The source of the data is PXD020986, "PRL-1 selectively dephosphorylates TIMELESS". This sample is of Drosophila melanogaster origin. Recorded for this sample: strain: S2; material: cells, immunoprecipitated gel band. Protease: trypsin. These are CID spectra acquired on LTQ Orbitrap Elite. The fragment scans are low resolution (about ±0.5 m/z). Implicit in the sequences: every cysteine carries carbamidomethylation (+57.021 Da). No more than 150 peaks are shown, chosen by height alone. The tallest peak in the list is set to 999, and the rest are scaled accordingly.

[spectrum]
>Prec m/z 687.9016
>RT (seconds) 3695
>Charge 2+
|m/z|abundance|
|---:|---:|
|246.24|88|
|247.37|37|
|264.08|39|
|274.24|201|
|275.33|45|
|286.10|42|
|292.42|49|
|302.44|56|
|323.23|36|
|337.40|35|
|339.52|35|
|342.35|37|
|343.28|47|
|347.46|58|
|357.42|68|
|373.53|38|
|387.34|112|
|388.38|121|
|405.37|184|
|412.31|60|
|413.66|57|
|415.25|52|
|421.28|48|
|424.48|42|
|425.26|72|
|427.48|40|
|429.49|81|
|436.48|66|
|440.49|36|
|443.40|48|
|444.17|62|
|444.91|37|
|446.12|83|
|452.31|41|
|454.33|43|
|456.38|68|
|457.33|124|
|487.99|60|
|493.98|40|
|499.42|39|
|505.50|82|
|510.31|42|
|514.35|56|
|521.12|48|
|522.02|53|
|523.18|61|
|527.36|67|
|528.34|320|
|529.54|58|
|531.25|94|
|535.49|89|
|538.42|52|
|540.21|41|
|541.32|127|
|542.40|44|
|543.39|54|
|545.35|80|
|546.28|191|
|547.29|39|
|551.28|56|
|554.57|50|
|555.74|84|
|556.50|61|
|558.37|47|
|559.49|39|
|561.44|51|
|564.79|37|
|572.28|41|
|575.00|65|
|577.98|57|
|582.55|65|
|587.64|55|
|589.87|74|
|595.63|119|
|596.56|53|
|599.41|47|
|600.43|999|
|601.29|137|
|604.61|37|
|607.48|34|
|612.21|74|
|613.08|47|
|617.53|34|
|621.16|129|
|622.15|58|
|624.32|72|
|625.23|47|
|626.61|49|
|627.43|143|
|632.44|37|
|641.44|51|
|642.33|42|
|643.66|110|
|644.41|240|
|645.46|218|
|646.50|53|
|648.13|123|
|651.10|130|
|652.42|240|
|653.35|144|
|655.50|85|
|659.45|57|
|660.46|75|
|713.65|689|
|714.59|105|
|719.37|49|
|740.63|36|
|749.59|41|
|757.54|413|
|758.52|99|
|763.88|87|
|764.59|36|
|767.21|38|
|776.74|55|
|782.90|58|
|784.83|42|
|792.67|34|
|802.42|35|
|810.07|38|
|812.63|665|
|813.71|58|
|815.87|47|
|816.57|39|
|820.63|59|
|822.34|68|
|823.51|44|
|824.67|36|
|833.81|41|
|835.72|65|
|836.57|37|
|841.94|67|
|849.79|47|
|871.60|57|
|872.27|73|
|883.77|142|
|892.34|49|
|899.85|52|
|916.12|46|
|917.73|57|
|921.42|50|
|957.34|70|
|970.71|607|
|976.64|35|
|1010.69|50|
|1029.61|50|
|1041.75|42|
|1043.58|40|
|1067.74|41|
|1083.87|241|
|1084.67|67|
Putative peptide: QYISAVIPGVSIK
Estimated probability: 0.99
Chemical formula: C64H107N15O18; Share of listed intensity explained: 41%; Backbone bonds with an ion: 7 of 12; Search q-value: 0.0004; From protein: Discs large 5, isoform A (Dlg5, Q9VKG8); Order not fixed by the main ion series: Q1-Y2, P8-V10, S11-K13
Identified fragments: 274.24: b2-H2O+, 347.46: y3+, 387.34: b3-H2O+, 388.38: b3-NH3+, 405.37: b3+, 429.49: y4-NH3+, 535.49: a5+, 546.28: b5-NH3+, 547.29: b5-NH3+ isotope, 600.43: y6+, 601.29: y6+ isotope, 644.41: b6-H2O+, 713.65: y7+, 714.59: y7+ isotope, 757.54: b7-H2O+, 812.63: y8+, 813.71: y8+ isotope, 883.77: y9+, 970.71: y10+, 1010.69: b10-H2O+, 1083.87: y11+, 1084.67: y11+ isotope